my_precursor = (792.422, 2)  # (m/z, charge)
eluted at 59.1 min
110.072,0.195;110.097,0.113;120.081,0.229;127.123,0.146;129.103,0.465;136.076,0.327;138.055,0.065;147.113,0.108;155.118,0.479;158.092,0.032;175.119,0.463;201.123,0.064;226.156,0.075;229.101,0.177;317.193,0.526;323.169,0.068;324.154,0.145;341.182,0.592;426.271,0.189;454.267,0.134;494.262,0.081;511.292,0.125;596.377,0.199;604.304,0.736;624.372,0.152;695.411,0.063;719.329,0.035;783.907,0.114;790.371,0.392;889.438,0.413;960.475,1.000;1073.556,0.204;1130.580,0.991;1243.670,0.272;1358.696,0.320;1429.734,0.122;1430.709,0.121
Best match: (+26.02)-KADIGIAVADATDAAR, 90%
Modifications: an acetaldehyde adduct on the N-terminus; Monoisotopic mass: 1582.8315 Da; Cleavages seen: 12 of 15; Measured neutral mass: 1582.829 Da; Stretches of unproven order: A11-D13
What each peak is: 127.12 a1, 155.12 b1, 158.09 y1-17, 175.12 y1, 226.16 b2, 317.19 y3, 323.17 b3-18, 324.15 b3-17, 341.18 b3, 426.27 a4, 454.27 b4, 494.26 b5-17, 511.29 b5, 596.38 a6, 604.30 y6, 624.37 b6, 695.41 b7, 719.33 y7, 783.91 precursor-17^2+, 790.37 y8, 889.44 y9, 960.48 y10, 1073.56 y11, 1130.58 y12, 1243.67 y13, 1358.70 y14, 1429.73 y15

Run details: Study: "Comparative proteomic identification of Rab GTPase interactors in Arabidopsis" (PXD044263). The sample was taken from Arabidopsis thaliana. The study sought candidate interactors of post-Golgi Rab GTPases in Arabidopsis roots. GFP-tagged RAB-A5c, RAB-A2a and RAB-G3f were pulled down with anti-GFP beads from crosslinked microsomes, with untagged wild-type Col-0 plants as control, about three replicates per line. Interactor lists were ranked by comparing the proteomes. The sample: strain: Col-0; material: roots; treatment: naphthyl acetic acid; dose: 5 µM; time: 3 days after treatment (17 days growth); medium: 0.3x Murashige and Skoog, 1% sucrose, liquid; extract: anti-GFP co-immunoprecipitation of crosslinked microsomes. The proteins were cleaved with trypsin. The spectra were recorded on Q Exactive.